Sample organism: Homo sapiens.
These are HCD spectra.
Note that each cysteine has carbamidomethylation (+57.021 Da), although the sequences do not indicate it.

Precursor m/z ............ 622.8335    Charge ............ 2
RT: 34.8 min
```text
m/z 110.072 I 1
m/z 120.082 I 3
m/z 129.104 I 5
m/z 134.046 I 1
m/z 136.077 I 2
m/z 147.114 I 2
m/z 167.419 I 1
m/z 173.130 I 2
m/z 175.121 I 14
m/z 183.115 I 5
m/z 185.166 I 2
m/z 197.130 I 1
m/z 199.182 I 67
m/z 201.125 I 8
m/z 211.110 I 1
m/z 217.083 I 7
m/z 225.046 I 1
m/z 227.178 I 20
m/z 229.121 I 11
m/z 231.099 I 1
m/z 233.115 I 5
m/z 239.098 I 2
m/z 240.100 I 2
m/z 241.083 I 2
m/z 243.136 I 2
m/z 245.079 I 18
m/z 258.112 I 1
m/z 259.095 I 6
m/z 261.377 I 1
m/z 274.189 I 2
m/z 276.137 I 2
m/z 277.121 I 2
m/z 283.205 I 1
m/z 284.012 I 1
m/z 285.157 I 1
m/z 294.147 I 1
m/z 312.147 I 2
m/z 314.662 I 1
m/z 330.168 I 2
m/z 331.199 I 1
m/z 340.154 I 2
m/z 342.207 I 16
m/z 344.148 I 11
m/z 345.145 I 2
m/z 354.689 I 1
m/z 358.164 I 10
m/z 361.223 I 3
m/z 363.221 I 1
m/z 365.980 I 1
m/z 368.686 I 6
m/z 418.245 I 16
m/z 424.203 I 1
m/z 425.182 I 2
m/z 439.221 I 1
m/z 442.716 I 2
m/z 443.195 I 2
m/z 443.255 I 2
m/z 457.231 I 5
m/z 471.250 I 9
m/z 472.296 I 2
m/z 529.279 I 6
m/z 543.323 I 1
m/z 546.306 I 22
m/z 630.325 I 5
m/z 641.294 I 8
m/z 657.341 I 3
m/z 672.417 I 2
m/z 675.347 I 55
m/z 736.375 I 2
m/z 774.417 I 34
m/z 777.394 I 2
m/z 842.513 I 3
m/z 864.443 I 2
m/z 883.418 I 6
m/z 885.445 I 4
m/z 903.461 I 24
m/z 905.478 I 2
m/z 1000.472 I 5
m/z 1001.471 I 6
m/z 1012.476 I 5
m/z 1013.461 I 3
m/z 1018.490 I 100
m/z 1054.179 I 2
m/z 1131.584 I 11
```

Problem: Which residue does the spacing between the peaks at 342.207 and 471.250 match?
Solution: They sit 129.043 apart, and that matches glutamate (E) (residue mass 129.043).

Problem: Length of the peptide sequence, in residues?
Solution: Residue count: 11.

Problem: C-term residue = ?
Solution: Arginine, written R.

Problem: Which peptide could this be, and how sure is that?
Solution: LLDEVEQGSVR, 0.99

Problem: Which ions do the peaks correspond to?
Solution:
mz,ion
1018.490,y9
199.182,a2
675.347,y6
774.417,y7
903.461,y8
546.306,y5
227.178,b2
245.079,int. DE
342.207,b3
418.245,y4
175.121,y1
229.121,int. LD
344.148,int. DEV
1131.584,y10
358.164,int. LDE
471.250,b4
201.125,int. LD-CO
217.083,int. DE-CO
1001.471,y9-NH3
529.279,y5-NH3
457.231,int. LDEV
1000.472,y9-H2O
885.445,y8-H2O
361.223,y3
657.341,y6-H2O
443.255,a4
240.100,int. EQ-H2O
340.154,int. LDE-H2O
274.189,y2
258.112,int. EQ

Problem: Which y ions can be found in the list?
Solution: y1, y2, y3, y4, y5, y6, y7, y8, y9 and y10.

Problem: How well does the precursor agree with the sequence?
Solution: The m/z calculates to 622.8277, so the error is +9.3 ppm.

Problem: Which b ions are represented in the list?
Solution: b2, b3 and b4.

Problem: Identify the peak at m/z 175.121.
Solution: m/z 175.121 = y1; the last residue (R), charge 1+.